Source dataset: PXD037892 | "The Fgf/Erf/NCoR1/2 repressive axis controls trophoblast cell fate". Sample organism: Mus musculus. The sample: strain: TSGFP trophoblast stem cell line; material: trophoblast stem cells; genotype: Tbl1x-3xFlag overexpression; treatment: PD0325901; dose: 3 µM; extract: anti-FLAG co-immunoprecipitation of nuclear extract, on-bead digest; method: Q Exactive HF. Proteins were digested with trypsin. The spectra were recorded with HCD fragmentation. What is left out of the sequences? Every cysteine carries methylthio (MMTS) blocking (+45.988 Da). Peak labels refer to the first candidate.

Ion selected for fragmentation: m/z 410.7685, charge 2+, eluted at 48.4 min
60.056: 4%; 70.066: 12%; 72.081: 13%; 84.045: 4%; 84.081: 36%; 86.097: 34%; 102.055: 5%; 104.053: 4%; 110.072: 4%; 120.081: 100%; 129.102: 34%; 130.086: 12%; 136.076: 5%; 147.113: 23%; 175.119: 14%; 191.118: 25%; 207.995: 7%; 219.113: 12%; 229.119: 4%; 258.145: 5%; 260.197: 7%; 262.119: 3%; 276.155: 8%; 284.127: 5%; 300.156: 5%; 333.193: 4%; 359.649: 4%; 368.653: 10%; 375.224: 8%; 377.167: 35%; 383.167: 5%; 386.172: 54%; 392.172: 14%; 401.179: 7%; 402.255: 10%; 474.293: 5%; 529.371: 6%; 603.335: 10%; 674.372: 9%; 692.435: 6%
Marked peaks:
ion	m/z
y1 +K	147.113
y2 +L	260.197
y5 +GIV	529.371
y6 +Y	692.435
y1-H2O	129.102
y1-NH3	130.086
parent-NH3++	402.255
imm. V	72.081
imm. K-NH3	84.081
imm. L/I	86.097
imm. Y	136.076
Putative peptide: KYGIVLK
Posterior probability: 0.98
Theoretical neutral mass: 819.5218 Da
Bonds covered: 4 of 6
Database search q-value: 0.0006
Protein: General transcription factor IIF subunit 1 (Gtf2f1, Q3THK3)
Organism: Mus musculus
Order taken from the database: G3-V5